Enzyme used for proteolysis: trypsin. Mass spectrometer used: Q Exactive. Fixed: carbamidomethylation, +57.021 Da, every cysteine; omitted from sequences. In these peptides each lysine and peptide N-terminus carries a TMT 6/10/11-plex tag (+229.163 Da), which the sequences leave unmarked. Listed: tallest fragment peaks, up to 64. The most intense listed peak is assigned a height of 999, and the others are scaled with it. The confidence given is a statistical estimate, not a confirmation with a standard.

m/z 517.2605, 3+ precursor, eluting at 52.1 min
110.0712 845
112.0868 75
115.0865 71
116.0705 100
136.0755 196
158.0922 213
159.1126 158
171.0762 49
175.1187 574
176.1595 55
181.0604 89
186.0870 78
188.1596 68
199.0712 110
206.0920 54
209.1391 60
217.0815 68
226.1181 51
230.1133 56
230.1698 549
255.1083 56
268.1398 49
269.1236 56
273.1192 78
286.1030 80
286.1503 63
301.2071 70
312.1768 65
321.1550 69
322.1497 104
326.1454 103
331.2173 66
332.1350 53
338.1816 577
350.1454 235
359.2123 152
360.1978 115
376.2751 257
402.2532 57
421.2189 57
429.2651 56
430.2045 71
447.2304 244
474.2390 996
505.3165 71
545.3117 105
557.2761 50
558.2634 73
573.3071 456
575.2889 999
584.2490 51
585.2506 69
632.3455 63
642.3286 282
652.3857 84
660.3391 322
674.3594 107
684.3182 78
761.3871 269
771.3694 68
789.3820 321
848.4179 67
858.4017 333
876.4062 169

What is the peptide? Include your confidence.
1. EDVSESVGASGQR (confident)

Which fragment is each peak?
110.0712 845 n/a
112.0868 75 imm. R-17
115.0865 71 n/a
116.0705 100 n/a
136.0755 196 n/a
158.0922 213 y1-17
159.1126 158 n/a
171.0762 49 n/a
175.1187 574 y1
176.1595 55 n/a
181.0604 89 n/a
186.0870 78 internal-GQ
188.1596 68 n/a
199.0712 110 internal-SE-18
206.0920 54 n/a
209.1391 60 n/a
217.0815 68 internal-SE
226.1181 51 n/a
230.1133 56 n/a
230.1698 549 cleaved tag
255.1083 56 internal-SGQ-18
268.1398 49 n/a
269.1236 56 n/a
273.1192 78 internal-SGQ
286.1030 80 n/a
286.1503 63 y2-17
301.2071 70 n/a
312.1768 65 n/a
321.1550 69 n/a
322.1497 104 n/a
326.1454 103 n/a
331.2173 66 a1
332.1350 53 n/a
338.1816 577 n/a
350.1454 235 n/a
359.2123 152 b1
360.1978 115 y3
376.2751 257 n/a
402.2532 57 n/a
421.2189 57 n/a
429.2651 56 n/a
430.2045 71 y4-17
447.2304 244 y4
474.2390 996 b2
505.3165 71 n/a
545.3117 105 a3
557.2761 50 y6-18
558.2634 73 y6-17
573.3071 456 b3
575.2889 999 y6
584.2490 51 n/a
585.2506 69 n/a
632.3455 63 a4
642.3286 282 b4-18
652.3857 84 n/a
660.3391 322 b4
674.3594 107 y7
684.3182 78 n/a
761.3871 269 y8
771.3694 68 b5-18
789.3820 321 b5
848.4179 67 a6
858.4017 333 b6-18
876.4062 169 b6

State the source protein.
E3 ubiquitin-protein ligase TRIM33 (TRIM33, Q9UPN9), residues 260 to 272.

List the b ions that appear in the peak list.
b1, b2, b3, b4, b5 and b6.

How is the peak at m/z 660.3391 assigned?
m/z 660.3391: b4, the first 4 residues (EDVS), charge 1+.